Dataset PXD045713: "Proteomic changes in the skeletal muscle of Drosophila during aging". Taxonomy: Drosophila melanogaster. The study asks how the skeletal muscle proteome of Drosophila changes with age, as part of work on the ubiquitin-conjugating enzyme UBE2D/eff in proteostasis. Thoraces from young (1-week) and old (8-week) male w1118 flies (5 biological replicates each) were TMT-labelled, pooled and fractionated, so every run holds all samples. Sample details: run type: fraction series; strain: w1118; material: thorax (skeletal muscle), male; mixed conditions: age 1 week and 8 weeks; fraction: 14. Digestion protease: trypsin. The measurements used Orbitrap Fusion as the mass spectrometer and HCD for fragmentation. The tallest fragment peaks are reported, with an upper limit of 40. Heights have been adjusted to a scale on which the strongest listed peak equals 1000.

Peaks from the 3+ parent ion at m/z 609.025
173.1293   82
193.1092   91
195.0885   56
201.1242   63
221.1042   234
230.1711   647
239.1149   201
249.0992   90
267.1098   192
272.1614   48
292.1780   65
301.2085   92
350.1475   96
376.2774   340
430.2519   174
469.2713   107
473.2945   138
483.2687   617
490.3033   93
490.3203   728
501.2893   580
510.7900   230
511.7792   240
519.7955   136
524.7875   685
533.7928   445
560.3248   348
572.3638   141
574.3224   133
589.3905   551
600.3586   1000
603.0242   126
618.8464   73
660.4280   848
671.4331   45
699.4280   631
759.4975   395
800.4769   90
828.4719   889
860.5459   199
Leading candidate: [TMT6plex]-AEAVVEHTVAVNK[TMT6plex] [99%]
Mods: a TMT 6/10/11-plex tag on the N-terminus and a TMT 6/10/11-plex tag on K13 | Calculated monoisotopic mass: 1824.0511 Da | Explained intensity: 89% | Bond coverage: 12 of 12 | From protein: Protein kinase C (Pkc98E, P13678) | Taxon: Drosophila melanogaster | Observed mass: 1824.053 Da | Order taken from the database: none
Peaks accounted for:
173.13,internal TV-CO
201.12,internal TV
221.10,internal HT-H2O
230.17,cleaved tag
239.11,internal HT
249.10,internal EH-H2O
267.11,internal EH
272.16,internal TVA
301.21,b1
376.28,y1
430.25,b2
473.29,a3
483.27,b7²⁺
490.30,y7-H2O²⁺
490.32,y2
501.29,b3
524.79,b8-H2O²⁺
533.79,b8²⁺
572.36,y3-NH3
574.32,b9-H2O²⁺
589.39,y3
600.36,b4
603.02,precursor-H2O³⁺
618.85,b10²⁺
660.43,y4
671.43,a5
699.43,b5
759.50,y5
800.48,a6
828.47,b6
860.55,y6